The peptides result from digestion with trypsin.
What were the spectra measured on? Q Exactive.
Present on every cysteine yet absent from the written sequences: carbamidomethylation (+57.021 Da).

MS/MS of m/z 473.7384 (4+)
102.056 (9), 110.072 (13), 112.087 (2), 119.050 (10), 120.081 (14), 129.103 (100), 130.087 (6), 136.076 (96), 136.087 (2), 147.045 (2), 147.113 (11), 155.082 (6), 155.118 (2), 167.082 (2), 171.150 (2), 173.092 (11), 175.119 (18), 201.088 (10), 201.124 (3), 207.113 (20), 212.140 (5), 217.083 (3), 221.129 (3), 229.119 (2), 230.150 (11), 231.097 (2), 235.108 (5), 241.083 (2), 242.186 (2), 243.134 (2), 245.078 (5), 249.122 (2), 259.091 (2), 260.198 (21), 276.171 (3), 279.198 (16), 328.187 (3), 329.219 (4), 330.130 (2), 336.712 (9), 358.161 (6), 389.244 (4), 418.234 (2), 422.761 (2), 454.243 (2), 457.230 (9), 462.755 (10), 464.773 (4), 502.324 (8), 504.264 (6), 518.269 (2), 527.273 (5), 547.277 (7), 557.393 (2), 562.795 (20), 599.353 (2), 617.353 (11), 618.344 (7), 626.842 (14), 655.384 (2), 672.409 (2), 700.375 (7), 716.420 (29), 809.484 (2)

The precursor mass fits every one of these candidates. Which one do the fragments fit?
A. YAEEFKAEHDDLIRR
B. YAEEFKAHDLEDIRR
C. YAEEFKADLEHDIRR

A
For the b and y ions, the match counts are 12 for A, 7 for B and 7 for C.

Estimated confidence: 99%
What each peak is: 102.06 [Imm-E]; 110.07 [Imm-H]; 112.09 [Imm-R-NH3]; 120.08 [Imm-F]; 136.08 [Imm-Y]; 173.09 [internal AE-CO]; 175.12 [y1]; 201.09 [internal AE]; 201.12 [internal DL-CO]; 207.11 [a2]; 229.12 [internal DL]; 231.10 [internal EE-CO]; 235.11 [b2]; 241.08 [internal EE-H2O]; 259.09 [internal EE]; 276.17 [internal FK]; 279.20 [y4^2]; 330.13 [internal AEE]; 336.71 [y5^2]; 418.23 [y10^3]; 454.24 [y7-NH3^2]; 457.23 [internal DDLI]; 462.76 [y7^2]; 518.27 [y8-H2O^2]; 527.27 [y8^2]; 557.39 [y4]; 562.80 [y9^2]; 626.84 [y10^2]; 655.38 [y5-NH3]; 672.41 [y5]; 700.38 [y11^2]